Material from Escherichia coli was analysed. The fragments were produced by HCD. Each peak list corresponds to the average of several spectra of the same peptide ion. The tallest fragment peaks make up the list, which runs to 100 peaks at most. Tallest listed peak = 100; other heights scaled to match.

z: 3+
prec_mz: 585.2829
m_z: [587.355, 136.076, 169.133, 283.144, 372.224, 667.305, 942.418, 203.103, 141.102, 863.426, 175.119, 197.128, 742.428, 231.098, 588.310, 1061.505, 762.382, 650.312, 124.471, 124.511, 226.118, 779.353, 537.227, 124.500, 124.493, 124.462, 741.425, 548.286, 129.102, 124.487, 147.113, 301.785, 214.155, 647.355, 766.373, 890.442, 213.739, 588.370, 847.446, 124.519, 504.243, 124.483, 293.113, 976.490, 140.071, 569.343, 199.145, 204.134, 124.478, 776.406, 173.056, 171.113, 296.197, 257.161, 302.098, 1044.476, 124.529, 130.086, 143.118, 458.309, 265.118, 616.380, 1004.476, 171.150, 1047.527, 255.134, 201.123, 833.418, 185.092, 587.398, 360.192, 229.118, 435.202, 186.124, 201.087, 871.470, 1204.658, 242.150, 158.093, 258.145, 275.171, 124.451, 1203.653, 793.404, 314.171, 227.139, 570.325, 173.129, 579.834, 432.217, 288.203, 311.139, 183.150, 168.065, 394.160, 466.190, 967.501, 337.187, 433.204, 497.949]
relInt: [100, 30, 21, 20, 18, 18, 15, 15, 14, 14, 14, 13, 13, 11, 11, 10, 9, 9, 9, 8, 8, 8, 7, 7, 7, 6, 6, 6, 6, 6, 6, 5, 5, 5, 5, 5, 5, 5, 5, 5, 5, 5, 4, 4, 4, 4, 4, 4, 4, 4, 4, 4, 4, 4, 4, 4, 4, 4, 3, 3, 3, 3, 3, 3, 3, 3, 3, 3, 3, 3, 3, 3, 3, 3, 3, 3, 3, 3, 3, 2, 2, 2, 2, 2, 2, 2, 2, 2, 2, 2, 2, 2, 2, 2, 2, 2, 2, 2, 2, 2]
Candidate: VIT(+79.97)WIGNGADVLMER
Probability correct: 90%
Modifications: phosphorylation on T3
Matched intensity: 10%
Cleavages seen: 9 of 14
Source protein: Phosphoglycolate phosphatase (gph, P32662)
Position in protein: 46-60
Peak assignments: 175.12 [y1], 1061.51 [y10], 762.38 [y6], 548.29 [y4], 647.36 [y5], 890.44 [y8], 296.20 [b3-H3PO4], 1044.48 [y10-NH3], 1004.48 [y9], 833.42 [y7], 435.20 [y3], 158.09 [y1-NH3]